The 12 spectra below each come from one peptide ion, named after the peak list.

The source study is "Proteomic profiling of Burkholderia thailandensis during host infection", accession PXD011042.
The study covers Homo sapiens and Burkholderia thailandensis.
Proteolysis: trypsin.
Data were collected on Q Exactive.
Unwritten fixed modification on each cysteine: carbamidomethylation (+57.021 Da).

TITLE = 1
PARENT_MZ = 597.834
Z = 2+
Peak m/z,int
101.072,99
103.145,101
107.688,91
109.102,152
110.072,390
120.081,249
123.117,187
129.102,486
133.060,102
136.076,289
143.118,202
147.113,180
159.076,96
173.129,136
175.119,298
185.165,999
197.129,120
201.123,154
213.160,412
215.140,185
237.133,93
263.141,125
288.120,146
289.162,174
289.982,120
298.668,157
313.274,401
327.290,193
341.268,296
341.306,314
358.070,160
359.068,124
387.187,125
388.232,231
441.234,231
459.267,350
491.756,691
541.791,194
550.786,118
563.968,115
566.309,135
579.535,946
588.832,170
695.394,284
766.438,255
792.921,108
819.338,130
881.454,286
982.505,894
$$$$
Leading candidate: LVTDAVHAVGGR 99%
Neutral mass: 1193.653 Da
Matched peaks: y1 at 175.119, y3 at 289.162, y4 at 388.232, y5 at 459.267, y6++ at 298.668, y7 at 695.394, y8 at 766.438, y9 at 881.454, y9++ at 441.234, y10 at 982.505, y10++ at 491.756, b2 at 213.160, a2 at 185.165, parent-H2O++ at 588.832, VT-CO internal at 173.129, VT internal at 201.123, VH internal at 237.133, TDA internal at 288.120, VTDA internal at 387.187, immonium H at 110.072

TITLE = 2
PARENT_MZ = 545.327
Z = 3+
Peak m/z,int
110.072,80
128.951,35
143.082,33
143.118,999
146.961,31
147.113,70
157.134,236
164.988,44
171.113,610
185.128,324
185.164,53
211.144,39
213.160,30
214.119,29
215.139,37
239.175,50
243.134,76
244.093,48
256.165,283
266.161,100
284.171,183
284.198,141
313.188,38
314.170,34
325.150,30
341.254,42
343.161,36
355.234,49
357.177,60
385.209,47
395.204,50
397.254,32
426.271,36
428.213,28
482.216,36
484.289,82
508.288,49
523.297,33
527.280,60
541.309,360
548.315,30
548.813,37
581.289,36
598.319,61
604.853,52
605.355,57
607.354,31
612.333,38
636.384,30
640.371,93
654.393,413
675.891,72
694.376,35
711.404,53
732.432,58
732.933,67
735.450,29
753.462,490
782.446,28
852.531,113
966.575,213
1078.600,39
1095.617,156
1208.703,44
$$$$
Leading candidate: AVLAALENVVLGSIHK 99%
Neutral mass: 1632.959 Da
Matched peaks: y1 at 147.113, y2 at 284.171, y3 at 397.254, y4 at 484.289, y5 at 541.309, y6 at 654.393, y7 at 753.462, y8 at 852.531, y9 at 966.575, y10 at 1095.617, y10++ at 548.315, y11 at 1208.703, y11++ at 604.853, y12++ at 640.371, y13++ at 675.891, y14++ at 732.432, b2 at 171.113, b3 at 284.198, b4 at 355.234, b5 at 426.271, b8 at 782.446, y2-H2O at 266.161, y5-H2O at 523.297, y6-H2O at 636.384, y7-H2O at 735.450, a2 at 143.118, AA internal at 143.082, LA-CO internal at 157.134, LA internal at 185.128, VL-CO internal at 185.164, VL internal at 213.160, NV internal at 214.119, LE-CO internal at 215.139, LE internal at 243.134, EN internal at 244.093, LAA internal at 256.165, NVV internal at 313.188, ALE internal at 314.170, ENV-H2O internal at 325.150, ENV internal at 343.161, LEN internal at 357.177, AALE internal at 385.209, GSIH internal at 395.204, ALEN internal at 428.213, immonium H at 110.072, y10++ isotope at 548.813, y11++ isotope at 605.355, y14++ isotope at 732.933

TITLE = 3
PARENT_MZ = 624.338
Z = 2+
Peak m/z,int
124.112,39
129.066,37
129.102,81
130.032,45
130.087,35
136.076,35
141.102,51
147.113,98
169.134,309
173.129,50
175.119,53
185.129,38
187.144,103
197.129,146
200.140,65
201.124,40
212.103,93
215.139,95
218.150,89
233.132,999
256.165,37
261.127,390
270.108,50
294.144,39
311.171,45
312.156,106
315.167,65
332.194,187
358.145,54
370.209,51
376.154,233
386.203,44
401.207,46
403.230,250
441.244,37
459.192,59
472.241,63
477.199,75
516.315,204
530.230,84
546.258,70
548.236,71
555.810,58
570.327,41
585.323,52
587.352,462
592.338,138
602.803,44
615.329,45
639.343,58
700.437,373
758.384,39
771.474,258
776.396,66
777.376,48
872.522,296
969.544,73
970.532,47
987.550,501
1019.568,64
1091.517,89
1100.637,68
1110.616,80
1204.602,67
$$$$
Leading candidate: M[+15.9949]LDTAIALANAK 99%
Neutral mass: 1246.661 Da
Matched peaks: y1 at 147.113, y2 at 218.150, y3 at 332.194, y4 at 403.230, y5 at 516.315, y6 at 587.352, y7 at 700.437, y8 at 771.474, y9 at 872.522, y10 at 987.550, y11 at 1100.637, b2 at 261.127, b3 at 376.154, b4 at 477.199, b5 at 548.236, y1-H2O at 129.102, y1-NH3 at 130.087, y2-H2O at 200.140, y2-NH3 at 201.124, y3-NH3 at 315.167, y4-NH3 at 386.203, y6-NH3 at 570.327, y10-H2O at 969.544, b2-CH4SO at 197.129, b3-CH4SO at 312.156, b3-H2O at 358.145, b4-H2O at 459.192, b5-H2O at 530.230, a2 at 233.132, parent-CH4SO++ at 592.338, parent-H2O++ at 615.329, AI internal at 185.129, AIA internal at 256.165, ALAN internal at 370.209, LDTA internal at 401.207

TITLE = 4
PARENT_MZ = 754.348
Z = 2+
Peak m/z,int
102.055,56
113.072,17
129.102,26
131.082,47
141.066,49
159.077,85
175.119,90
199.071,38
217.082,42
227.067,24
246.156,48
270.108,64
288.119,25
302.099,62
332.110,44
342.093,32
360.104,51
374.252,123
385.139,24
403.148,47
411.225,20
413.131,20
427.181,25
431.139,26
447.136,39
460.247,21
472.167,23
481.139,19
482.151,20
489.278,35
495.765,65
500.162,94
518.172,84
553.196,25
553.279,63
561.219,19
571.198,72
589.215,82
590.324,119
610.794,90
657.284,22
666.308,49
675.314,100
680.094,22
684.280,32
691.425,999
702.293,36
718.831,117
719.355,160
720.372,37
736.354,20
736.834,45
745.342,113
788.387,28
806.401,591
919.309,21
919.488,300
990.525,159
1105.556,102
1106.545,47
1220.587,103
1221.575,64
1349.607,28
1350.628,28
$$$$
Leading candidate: ASEDDALSETDKAR 99%
Neutral mass: 1506.681 Da
Matched peaks: y1 at 175.119, y2 at 246.156, y3 at 374.252, y4 at 489.278, y5 at 590.324, y7 at 806.401, y8 at 919.488, y8++ at 460.247, y9 at 990.525, y9++ at 495.765, y10 at 1105.556, y10++ at 553.279, y11 at 1220.587, y11++ at 610.794, y12 at 1349.607, y12++ at 675.314, y13++ at 718.831, b2 at 159.077, b3 at 288.119, b4 at 403.148, b5 at 518.172, b6 at 589.215, b7 at 702.293, y7-H2O at 788.387, y12-H2O++ at 666.308, b2-H2O at 141.066, b3-H2O at 270.108, b4-H2O at 385.139, b5-H2O at 500.162, b6-H2O at 571.198, b7-H2O at 684.280, a2 at 131.082, a6 at 561.219, parent-H2O++ at 745.342, SE-H2O internal at 199.071, SE internal at 217.082, DDA internal at 302.099, SED internal at 332.110, EDD-H2O internal at 342.093, EDD internal at 360.104, EDDA internal at 431.139, SEDD internal at 447.136, immonium E at 102.055

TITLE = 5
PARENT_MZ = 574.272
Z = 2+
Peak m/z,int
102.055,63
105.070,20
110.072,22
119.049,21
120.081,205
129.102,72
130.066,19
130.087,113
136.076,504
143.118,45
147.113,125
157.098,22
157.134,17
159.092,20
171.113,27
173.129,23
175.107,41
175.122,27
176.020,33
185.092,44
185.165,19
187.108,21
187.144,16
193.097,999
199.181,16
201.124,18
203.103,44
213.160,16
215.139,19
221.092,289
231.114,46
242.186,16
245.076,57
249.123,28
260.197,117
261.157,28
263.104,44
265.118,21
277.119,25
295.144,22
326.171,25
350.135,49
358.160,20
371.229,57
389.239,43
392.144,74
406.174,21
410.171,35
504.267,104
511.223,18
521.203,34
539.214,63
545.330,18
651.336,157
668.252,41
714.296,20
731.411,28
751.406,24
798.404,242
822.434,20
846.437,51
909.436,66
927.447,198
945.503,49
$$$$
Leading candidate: GYEFFDEIK 99%
Neutral mass: 1146.529 Da
Matched peaks: y1 at 147.113, y2 at 260.197, y3 at 389.239, y4 at 504.267, y5 at 651.336, y5++ at 326.171, y6 at 798.404, y7 at 927.447, b2 at 221.092, b3 at 350.135, y1-H2O at 129.102, y1-NH3 at 130.087, y2-H2O at 242.186, y3-H2O at 371.229, y7-H2O at 909.436, a2 at 193.097, DE internal at 245.076, EF-CO internal at 249.123, FD internal at 263.104, EF internal at 277.119, FF internal at 295.144, DEI internal at 358.160, FDE internal at 392.144, FFD internal at 410.171, EFFD internal at 539.214, immonium E at 102.055, immonium F at 120.081, immonium Y at 136.076

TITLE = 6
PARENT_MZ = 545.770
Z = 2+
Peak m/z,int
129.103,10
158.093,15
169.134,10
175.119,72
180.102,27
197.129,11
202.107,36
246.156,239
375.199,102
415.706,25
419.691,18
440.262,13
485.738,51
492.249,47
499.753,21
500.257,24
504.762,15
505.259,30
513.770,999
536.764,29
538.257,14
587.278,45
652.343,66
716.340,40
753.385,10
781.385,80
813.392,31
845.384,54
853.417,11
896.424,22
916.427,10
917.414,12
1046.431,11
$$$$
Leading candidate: IM[+15.9949]SRPDEAR 99%
Neutral mass: 1089.525 Da
Matched peaks: y1 at 175.119, y2 at 246.156, y3 at 375.199, y5 at 587.278, y7++ at 415.706, b6 at 716.340, b7 at 845.384, b8 at 916.427, y1-NH3 at 158.093, y7-NH3 at 813.392, b2-CH4SO at 197.129, b4-CH4SO at 440.262, b6-CH4SO at 652.343, b7-CH4SO at 781.385, parent-CH4SO++ at 513.770, parent-H2O++ at 536.764

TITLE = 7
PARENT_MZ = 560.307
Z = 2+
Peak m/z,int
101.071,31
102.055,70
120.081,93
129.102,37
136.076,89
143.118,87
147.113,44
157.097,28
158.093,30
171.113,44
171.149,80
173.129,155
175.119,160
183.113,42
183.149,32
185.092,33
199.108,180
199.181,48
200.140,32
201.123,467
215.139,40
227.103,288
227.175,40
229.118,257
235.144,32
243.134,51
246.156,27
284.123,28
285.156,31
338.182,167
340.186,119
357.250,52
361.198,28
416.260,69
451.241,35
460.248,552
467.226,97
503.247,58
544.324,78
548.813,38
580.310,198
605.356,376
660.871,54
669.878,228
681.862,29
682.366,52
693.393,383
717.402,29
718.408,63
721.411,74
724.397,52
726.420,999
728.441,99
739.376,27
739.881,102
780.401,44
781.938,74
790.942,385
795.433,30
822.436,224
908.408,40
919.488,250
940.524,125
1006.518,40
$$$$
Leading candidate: LSPELLEYR 99%
Neutral mass: 1118.599 Da
Matched peaks: y1 at 175.119, y2 at 338.182, y3 at 467.226, y4 at 580.310, y5 at 693.393, y6 at 822.436, y7 at 919.488, y7++ at 460.248, y8 at 1006.518, b2 at 201.123, y1-NH3 at 158.093, y7-H2O++ at 451.241, b2-H2O at 183.113, a2 at 173.129, PEL internal at 340.186, immonium E at 102.055, immonium Y at 136.076

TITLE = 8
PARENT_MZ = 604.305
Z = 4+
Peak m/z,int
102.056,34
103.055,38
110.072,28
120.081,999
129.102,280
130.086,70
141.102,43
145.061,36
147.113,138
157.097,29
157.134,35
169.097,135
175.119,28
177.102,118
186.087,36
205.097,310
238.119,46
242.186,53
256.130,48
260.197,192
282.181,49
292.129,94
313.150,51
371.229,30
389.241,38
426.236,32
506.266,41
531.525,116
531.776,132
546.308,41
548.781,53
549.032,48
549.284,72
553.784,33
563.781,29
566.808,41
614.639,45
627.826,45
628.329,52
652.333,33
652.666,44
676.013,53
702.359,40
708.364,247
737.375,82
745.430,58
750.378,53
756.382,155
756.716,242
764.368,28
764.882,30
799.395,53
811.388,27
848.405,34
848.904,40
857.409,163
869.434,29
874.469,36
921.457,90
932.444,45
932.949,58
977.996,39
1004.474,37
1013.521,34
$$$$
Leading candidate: FGSPAIKGESADKDHEGWIELK 99%
Neutral mass: 2413.191 Da
Matched peaks: y1 at 147.113, y2 at 260.197, y3 at 389.241, y6 at 745.430, y7 at 874.469, y8++ at 506.266, y9++ at 563.781, y10++ at 627.826, y13++ at 764.368, y15++ at 857.409, y16++ at 921.457, y16+++ at 614.639, y17++ at 977.996, y17+++ at 652.333, y18++ at 1013.521, y18+++ at 676.013, y19+++ at 708.364, y19++++ at 531.525, y20+++ at 737.375, y21+++ at 756.382, b2 at 205.097, b3 at 292.129, y1-H2O at 129.102, y1-NH3 at 130.086, y2-H2O at 242.186, y3-H2O at 371.229, y15-H2O++ at 848.405, b19-H2O++ at 1004.474, a2 at 177.102, PA-CO internal at 141.102, GS internal at 145.061, PA internal at 169.097, SPA-H2O internal at 238.119, SPA internal at 256.130, PAI internal at 282.181, GSPA internal at 313.150, immonium E at 102.056, immonium H at 110.072, immonium F at 120.081, y19++++ isotope at 531.776, y10++ isotope at 628.329, y17+++ isotope at 652.666, y21+++ isotope at 756.716, y15-H2O++ isotope at 848.904

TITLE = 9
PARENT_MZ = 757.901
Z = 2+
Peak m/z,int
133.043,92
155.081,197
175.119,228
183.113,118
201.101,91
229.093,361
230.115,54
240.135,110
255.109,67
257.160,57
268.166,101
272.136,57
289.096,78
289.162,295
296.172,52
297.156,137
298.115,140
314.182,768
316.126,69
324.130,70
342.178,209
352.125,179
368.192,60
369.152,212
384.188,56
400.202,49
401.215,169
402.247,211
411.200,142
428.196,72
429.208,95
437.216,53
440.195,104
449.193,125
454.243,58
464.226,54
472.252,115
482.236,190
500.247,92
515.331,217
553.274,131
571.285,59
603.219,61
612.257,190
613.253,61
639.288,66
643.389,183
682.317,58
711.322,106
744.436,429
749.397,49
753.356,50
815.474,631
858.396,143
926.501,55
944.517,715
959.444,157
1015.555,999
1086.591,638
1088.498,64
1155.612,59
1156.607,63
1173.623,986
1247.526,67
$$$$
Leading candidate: GGGGLSAAEATQLINR 99%
Neutral mass: 1513.787 Da
Matched peaks: y1 at 175.119, y2 at 289.162, y3 at 402.247, y4 at 515.331, y5 at 643.389, y6 at 744.436, y7 at 815.474, y8 at 944.517, y9 at 1015.555, y10 at 1086.591, y11 at 1173.623, b4 at 229.093, b5 at 342.178, b6 at 429.208, b7 at 500.247, b8 at 571.285, y2-NH3 at 272.136, y8-H2O at 926.501, y11-H2O at 1155.612, y11-NH3 at 1156.607, b6-H2O at 411.200, b7-H2O at 482.236, b8-H2O at 553.274, b9-H2O at 682.317, b10-H2O at 753.356, a5 at 314.182, a6 at 401.215, a7 at 472.252, TQ internal at 230.115

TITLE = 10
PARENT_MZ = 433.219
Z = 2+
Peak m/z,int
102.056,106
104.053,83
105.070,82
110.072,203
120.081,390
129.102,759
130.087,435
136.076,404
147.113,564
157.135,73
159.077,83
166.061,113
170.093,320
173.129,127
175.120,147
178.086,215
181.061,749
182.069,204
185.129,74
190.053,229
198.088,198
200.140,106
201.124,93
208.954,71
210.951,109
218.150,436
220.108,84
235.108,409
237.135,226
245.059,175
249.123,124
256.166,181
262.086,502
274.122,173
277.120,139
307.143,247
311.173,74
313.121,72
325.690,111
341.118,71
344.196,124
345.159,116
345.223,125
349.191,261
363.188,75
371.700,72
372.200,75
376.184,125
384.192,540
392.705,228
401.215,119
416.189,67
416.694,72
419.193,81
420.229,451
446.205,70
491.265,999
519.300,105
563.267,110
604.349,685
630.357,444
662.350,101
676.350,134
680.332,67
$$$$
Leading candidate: NM[+15.9949]LAAMAK 99%
Neutral mass: 864.423 Da
Matched peaks: y1 at 147.113, y2 at 218.150, y3 at 349.191, y4 at 420.229, y5 at 491.265, y6 at 604.349, b2 at 262.086, b4 at 446.205, y1-H2O at 129.102, y1-NH3 at 130.087, y2-H2O at 200.140, y2-NH3 at 201.124, b2-CH4SO at 198.088, b2-NH3 at 245.059, b3-CH4SO at 311.173, LAA internal at 256.166, AAM internal at 274.122, AAMA internal at 345.159, immonium M at 104.053

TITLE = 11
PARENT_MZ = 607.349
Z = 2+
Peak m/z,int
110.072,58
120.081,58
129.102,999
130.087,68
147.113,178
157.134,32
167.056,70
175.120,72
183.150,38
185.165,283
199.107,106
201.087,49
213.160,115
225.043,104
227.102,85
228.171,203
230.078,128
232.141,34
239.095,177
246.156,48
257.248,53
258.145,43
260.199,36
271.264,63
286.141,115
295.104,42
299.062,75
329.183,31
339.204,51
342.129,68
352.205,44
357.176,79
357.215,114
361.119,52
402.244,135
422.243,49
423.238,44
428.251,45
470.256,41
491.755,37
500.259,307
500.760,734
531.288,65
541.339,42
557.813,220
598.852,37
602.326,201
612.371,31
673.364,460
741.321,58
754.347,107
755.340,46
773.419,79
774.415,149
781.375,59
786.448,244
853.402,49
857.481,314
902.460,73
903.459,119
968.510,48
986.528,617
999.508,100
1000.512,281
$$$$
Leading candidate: VKEALAAEGLGR 99%
Neutral mass: 1212.683 Da
Matched peaks: y1 at 175.120, y2 at 232.141, y4 at 402.244, y5 at 531.288, y6 at 602.326, y7 at 673.364, y8 at 786.448, y9 at 857.481, y10 at 986.528, y11++ at 557.813, b2 at 228.171, b3 at 357.215, b4 at 428.251, b5 at 541.339, b6 at 612.371, y10-H2O at 968.510, b3-H2O at 339.204, KEA internal at 329.183, EGLG internal at 357.176

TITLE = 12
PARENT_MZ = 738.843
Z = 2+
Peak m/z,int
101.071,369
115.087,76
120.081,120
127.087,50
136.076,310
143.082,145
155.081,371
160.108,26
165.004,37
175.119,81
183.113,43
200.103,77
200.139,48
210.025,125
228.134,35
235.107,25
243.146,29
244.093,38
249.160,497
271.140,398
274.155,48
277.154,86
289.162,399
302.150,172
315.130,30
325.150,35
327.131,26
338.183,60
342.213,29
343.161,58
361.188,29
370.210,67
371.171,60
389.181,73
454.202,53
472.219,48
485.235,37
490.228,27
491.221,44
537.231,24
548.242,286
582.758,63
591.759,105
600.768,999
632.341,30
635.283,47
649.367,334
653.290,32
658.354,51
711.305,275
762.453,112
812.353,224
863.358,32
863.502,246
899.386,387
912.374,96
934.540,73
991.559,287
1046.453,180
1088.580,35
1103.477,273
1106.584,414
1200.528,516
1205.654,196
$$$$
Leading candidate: YIPGFSTYGSDNR 99%
Neutral mass: 1475.671 Da
Matched peaks: y1 at 175.119, y2 at 289.162, y4 at 491.221, y5 at 548.242, y6 at 711.305, y7 at 812.353, y8 at 899.386, y9 at 1046.453, y10 at 1103.477, y11 at 1200.528, y11++ at 600.768, b2 at 277.154, y11-H2O++ at 591.759, a2 at 249.160, PG-CO internal at 127.087, PG internal at 155.081, FS internal at 235.107, PGF internal at 302.150, PGFS internal at 389.181, PGFST internal at 490.228, PGFSTY internal at 653.290, immonium F at 120.081, immonium Y at 136.076